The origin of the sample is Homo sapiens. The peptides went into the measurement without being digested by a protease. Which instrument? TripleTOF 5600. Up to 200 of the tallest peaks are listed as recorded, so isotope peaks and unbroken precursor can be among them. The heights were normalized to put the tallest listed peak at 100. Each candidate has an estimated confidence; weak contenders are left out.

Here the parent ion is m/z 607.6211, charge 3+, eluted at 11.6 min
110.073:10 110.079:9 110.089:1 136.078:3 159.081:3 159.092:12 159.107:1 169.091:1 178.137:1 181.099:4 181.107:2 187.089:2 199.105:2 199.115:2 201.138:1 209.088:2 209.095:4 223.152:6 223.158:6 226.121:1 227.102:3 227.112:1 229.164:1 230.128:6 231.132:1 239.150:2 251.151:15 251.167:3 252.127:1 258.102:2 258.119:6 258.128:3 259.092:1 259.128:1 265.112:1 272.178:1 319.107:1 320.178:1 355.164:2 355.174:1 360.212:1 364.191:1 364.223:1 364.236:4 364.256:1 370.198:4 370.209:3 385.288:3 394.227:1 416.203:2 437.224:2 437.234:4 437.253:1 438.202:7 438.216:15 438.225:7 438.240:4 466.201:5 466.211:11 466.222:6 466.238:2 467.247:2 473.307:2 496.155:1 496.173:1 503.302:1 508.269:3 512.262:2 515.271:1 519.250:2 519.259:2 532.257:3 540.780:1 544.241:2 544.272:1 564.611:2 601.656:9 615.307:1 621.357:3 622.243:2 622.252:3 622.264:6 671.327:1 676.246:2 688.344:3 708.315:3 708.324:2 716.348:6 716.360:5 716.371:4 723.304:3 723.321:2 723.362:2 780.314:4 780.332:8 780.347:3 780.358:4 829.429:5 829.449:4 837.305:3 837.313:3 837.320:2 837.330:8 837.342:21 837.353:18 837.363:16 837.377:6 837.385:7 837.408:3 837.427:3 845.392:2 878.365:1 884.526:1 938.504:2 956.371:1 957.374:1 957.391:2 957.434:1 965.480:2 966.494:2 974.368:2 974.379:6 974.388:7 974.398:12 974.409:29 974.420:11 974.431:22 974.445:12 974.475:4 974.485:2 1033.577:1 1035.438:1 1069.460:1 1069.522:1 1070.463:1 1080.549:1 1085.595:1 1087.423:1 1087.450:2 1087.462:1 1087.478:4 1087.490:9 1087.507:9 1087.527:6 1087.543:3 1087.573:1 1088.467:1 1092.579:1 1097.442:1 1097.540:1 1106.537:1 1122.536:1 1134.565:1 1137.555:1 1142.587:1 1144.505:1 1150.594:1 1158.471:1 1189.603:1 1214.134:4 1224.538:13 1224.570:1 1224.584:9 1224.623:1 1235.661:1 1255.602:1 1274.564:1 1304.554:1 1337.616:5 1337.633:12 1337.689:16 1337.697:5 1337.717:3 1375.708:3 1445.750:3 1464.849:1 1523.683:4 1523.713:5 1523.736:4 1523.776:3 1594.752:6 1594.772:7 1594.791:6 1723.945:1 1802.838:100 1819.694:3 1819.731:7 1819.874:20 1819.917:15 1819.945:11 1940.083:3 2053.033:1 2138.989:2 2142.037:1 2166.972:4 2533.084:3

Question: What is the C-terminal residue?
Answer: It is glutamate (E).

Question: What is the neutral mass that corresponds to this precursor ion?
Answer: 1819.841 Da, the result of (m/z minus 1.00728) times 3.

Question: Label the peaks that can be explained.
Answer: 519.250 y4 | 622.264 y5 | 723.304 y6 | 780.332 y7 | 837.353 y8 | 974.409 y9 | 1087.490 y10 | 1224.538 y11 | 1337.633 y12 | 1523.713 y13 | 1594.752 y14 | 532.257 y14^3 | 227.102 b2 | 837.408 b15^2 | 259.092 y2-NH3 | 957.374 y9-NH3 | 1070.463 y10-NH3 | 209.095 b2-H2O | 466.211 b4-H2O | 716.348 b6-H2O | 829.429 b7-H2O | 966.494 b8-H2O | 512.262 b9-H2O^2 | 199.105 a2 | 319.107 int GGTC | 355.174 int PAW | 364.236 int LHI | 508.269 int AWLH | 110.073 imm(H) | 159.092 imm(W)

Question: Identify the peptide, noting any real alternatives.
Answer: EPAWLHIHGGTCSRQE, 0.99